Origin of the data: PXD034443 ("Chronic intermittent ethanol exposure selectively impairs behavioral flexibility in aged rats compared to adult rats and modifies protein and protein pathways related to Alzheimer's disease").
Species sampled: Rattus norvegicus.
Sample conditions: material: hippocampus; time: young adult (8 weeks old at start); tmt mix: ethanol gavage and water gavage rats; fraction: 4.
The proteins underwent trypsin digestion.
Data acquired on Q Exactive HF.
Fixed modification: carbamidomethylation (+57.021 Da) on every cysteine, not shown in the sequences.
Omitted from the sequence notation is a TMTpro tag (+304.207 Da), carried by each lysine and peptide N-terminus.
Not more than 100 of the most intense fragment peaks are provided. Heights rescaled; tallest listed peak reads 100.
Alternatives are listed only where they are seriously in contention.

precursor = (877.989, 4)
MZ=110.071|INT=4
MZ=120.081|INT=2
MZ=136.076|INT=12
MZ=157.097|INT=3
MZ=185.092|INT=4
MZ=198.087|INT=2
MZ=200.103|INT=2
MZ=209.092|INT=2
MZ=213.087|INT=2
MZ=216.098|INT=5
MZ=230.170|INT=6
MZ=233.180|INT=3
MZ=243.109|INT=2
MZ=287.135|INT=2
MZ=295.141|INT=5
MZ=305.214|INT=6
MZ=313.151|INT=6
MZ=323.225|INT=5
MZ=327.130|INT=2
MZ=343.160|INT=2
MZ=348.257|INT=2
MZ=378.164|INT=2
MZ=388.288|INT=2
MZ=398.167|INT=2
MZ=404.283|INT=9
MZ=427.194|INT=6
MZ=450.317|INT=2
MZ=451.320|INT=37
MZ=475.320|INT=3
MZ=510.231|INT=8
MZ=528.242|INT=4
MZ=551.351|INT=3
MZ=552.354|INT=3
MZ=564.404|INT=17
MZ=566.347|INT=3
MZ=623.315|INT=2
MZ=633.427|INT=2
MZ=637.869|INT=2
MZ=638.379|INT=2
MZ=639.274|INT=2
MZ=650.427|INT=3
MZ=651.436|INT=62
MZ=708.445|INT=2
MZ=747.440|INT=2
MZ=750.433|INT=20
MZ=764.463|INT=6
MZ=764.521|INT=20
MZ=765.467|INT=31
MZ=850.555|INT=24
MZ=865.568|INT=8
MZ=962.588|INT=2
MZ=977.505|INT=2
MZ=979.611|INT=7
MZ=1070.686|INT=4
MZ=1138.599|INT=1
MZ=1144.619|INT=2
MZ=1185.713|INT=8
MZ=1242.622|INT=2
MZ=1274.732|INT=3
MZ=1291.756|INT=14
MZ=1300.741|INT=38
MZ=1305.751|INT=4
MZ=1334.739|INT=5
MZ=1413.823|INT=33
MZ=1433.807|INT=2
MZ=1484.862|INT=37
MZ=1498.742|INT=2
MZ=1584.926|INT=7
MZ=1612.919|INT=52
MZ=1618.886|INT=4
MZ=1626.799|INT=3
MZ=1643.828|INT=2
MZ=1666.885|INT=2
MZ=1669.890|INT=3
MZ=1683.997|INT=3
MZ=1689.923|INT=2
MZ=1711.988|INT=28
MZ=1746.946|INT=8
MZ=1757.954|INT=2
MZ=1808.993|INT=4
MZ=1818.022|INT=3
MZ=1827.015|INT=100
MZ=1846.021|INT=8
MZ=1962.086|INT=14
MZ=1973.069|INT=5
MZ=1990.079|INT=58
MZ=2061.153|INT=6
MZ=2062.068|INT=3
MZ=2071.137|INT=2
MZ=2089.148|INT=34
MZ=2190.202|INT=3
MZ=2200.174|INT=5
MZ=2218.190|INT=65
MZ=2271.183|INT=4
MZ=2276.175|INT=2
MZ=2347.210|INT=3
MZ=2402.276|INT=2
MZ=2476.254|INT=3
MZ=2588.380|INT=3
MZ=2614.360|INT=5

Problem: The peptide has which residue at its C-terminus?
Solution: K (lysine).

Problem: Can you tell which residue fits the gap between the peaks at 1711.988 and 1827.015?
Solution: The two peaks differ by 115.027; this matches aspartate (D), residue mass 115.027.

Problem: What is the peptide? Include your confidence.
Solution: GIYKDDIAQVDYVEPSQNTISLK, 0.99

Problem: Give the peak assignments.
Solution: 136.076: Imm-Y | 157.097: internal PS-28 | 185.092: internal PS | 198.087: internal SQ-18 | 200.103: internal AQ | 216.098: internal SQ | 243.109: internal QN | 295.141: internal PSQ-18 | 305.214: tag ion | 313.151: internal PSQ | 343.160: internal QVD | 378.164: internal VDY | 427.194: internal PSQN | 451.320: y1 | 475.320: b2 | 528.242: internal PSQNT | 564.404: y2 | 633.427: y3-18 | 637.869: y9-17^2 | 638.379: b3 | 651.436: y3 | 764.521: y4 | 865.568: y5 | 962.588: y6-17 | 979.611: y6 | 1070.686: b4 | 1185.713: b5 | 1274.732: y9-17 | 1291.756: y9 | 1300.741: b6 | 1413.823: b7 | 1484.862: b8 | 1584.926: a9 | 1612.919: b9 | 1683.997: a10 | 1711.988: b10 | 1808.993: b11-18 | 1827.015: b11 | 1962.086: a12 | 1973.069: b12-17 | 1990.079: b12 | 2061.153: a13 | 2071.137: b13-18 | 2089.148: b13 | 2190.202: a14 | 2200.174: b14-18 | 2218.190: b14 | 2402.276: b16

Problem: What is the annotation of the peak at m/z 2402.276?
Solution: What appears at m/z 2402.276 is b16, namely the first 16 residues (GIYKDDIAQVDYVEPS), charge 1+.